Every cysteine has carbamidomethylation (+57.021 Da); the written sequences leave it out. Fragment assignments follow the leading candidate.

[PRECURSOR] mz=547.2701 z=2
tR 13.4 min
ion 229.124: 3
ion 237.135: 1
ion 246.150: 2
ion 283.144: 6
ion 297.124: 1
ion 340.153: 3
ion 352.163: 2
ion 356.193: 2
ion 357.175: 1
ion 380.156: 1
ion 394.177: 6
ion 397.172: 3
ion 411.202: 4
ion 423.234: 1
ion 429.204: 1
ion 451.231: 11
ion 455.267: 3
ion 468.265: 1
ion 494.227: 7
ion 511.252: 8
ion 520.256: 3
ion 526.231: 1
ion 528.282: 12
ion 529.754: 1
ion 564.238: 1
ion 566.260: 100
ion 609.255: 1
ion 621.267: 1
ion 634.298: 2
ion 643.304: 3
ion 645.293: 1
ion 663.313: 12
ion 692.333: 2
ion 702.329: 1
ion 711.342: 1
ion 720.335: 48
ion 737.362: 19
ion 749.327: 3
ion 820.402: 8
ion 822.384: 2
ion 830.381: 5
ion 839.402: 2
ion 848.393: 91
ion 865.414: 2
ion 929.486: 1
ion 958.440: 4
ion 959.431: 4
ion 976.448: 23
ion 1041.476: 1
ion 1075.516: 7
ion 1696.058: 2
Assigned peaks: {"y5": 528.28, "y6 +D": 643.30, "b2 +HV": 237.14, "b3 +D": 352.16, "b4 +V": 451.23, "b5 +D": 566.26, "b6 +P": 663.31, "b7 +G": 720.34, "b8 +Q": 848.39, "b9 +Q": 976.45, "y3-H2O": 356.19, "y3-NH3": 357.18, "y5-NH3": 511.25, "y8-H2O": 839.40, "b7-H2O": 702.33, "b8-H2O": 830.38, "b9-H2O": 958.44, "b9-NH3": 959.43, "a4": 423.23, "a8": 820.40, "PGQQ internal": 411.20}
Best hit: HVDVDPGQQV (0.99)
Modifications: none
Elemental formula: C46H72N14O17
Calculated monoisotopic mass: 1092.5200 Da
Precursor mass error: +5.2 ppm
Bond coverage: 8 of 9
Observed mass: 1092.526 Da
Stretches of unproven order: H1-V2

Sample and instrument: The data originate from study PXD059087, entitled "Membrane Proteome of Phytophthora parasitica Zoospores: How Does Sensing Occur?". Organism(s): Phytophthora nicotianae. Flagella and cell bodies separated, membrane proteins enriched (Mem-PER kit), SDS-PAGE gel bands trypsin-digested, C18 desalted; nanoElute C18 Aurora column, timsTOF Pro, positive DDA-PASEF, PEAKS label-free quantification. Protein digestion was performed with trypsin. Spectra from timsTOF Pro.